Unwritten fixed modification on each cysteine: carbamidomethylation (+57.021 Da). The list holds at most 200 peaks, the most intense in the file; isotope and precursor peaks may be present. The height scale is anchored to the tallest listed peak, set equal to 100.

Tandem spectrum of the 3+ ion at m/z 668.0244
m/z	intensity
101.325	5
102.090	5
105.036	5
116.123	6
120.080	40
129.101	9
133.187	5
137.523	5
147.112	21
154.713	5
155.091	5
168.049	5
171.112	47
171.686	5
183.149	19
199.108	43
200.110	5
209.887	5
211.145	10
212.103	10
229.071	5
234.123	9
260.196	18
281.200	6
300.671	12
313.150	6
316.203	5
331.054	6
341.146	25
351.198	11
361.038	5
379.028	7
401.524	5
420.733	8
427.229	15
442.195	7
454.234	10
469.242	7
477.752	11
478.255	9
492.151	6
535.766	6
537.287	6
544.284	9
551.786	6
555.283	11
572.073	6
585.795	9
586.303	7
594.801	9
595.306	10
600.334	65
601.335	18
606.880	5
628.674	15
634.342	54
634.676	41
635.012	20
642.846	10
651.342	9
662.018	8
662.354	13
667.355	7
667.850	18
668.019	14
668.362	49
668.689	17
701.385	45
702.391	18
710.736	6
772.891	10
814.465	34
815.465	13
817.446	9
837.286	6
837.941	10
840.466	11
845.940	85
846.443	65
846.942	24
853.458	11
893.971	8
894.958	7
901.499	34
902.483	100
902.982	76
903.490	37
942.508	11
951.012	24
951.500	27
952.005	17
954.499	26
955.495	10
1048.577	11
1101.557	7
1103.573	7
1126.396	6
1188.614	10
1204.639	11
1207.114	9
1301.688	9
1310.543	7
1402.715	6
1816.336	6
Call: TPLGERSVNFSLTPNEIK [99%]
Modified residues: none | Explained intensity: 73% | Bond coverage: 12 of 17 | Protein's organism: Homo sapiens
Peak assignments: immonium F 120.080, y1-H2O 129.101, y1 147.112, a2 171.112, PL-CO internal 183.149, b2 199.108, b2 isotope 200.110, PL internal 211.145, PN internal 212.103, y2 260.196, y5^2+ 300.671, TPN internal 313.150, PNE internal 341.146, y6^2+ 351.198, b8^2+ 420.733, TPNE internal 442.195, b9-NH3^2+ 469.242, b9^2+ 477.752, b9^2+ isotope 478.255, b11-H2O^2+ 585.795, b11^2+ 594.801, b11^2+ isotope 595.306, y5 600.334, y5 isotope 601.335, y17^3+ 634.342, y17^3+ isotope 634.676, y17^3+ 2nd isotope 635.012, b12^2+ 651.342, precursor-H2O^3+ 662.018, precursor-NH3^3+ 662.354, y6 701.385, y6 isotope 702.391, y7 814.465, y7 isotope 815.465, y14^2+ 817.446, b8 840.466, y15^2+ 845.940, y15^2+ isotope 846.443, y15^2+ 2nd isotope 846.942, y16-NH3^2+ 893.971, y8 901.499, y16^2+ 902.483, y16^2+ isotope 902.982, y16^2+ 2nd isotope 903.490, y17-NH3^2+ 942.508, y17^2+ 951.012, b9 954.499, b9 isotope 955.495, y9 1048.577, b10 1101.557, b11 1188.614, b12 1301.688, b13 1402.715

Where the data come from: Sample organism: Homo sapiens. The peptides come from proteins digested with trypsin. MS/MS fragmentation: HCD.